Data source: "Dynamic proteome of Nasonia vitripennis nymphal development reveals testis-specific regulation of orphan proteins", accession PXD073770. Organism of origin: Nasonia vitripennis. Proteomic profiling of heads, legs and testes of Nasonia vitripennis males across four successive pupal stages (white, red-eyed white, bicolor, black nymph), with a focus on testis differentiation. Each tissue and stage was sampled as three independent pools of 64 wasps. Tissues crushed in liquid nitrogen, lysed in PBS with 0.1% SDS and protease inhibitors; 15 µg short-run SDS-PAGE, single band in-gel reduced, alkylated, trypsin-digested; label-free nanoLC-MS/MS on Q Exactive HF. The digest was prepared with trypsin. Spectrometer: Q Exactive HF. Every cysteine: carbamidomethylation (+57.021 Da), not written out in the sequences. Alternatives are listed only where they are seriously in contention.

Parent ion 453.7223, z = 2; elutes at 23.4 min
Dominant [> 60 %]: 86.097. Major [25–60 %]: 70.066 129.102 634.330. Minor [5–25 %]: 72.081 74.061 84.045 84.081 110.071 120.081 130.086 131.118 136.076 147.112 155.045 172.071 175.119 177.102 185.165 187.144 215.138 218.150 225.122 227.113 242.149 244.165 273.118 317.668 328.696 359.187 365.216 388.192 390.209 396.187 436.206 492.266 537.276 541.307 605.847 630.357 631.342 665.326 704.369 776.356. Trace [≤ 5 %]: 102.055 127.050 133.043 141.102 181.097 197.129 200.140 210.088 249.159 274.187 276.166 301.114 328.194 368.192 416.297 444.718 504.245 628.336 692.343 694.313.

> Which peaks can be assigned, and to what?
70.066 immonium P, 74.061 immonium T, 120.081 immonium F, 155.045 b2-NH3, 172.071 b2, 175.119 y1, 273.118 b3, 276.166 y2, 317.668 y5 2+, 359.187 y6-H2O 2+, 368.192 y6 2+, 390.209 y3, 444.718 precursor-H2O 2+, 537.276 y4, 634.330 y5

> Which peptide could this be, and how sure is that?
GNTPFNTR (prob. 90%)

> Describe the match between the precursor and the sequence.
theoretical_mz=453.7250; error=-6.0 ppm.

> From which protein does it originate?
RAVE complex protein Rav1 C-terminal domain-containing protein (A0A7M7Q6Y1), residues 2938 to 2945 (shared; other genes: 8).